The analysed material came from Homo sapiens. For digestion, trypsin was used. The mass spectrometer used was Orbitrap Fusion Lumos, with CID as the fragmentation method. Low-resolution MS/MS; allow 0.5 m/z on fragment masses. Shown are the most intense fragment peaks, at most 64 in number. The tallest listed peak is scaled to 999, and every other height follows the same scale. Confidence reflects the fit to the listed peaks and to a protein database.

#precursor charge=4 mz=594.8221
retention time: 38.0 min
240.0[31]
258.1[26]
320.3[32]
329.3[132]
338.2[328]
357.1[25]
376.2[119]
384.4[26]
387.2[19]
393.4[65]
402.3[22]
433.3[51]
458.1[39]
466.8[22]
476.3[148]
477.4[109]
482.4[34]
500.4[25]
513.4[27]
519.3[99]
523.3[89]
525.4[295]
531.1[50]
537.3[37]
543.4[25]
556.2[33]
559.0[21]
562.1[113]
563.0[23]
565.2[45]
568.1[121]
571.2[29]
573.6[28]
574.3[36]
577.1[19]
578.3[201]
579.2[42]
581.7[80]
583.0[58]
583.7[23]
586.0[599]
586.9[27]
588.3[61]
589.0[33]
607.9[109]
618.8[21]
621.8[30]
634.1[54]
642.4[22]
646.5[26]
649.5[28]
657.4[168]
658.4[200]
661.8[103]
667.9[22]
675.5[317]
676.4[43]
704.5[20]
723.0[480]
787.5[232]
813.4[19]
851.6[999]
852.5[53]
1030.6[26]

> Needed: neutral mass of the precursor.
Mass (neutral) 2375.259 Da, computed as (m/z − 1.00728) × 4.

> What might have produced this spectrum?
(+229.16)-RELEIESQTEEQPTTK(+229.16) (prob. 0.99)

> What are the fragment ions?
338.2 [y4^2], 376.2 [y1], 578.3 [y3], 579.2 [y3+i], 607.9 [b8^2], 657.4 [y4-H2O], 658.4 [b9^2 or y4-NH3], 675.5 [y4], 676.4 [y4+i], 723.0 [b10^2], 787.5 [b11^2], 851.6 [b12^2]

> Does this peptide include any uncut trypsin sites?
1 missed, following R1.

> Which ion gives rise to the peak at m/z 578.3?
Identity of m/z 578.3: y3 - the last 3 residues (TTK), charge 1+.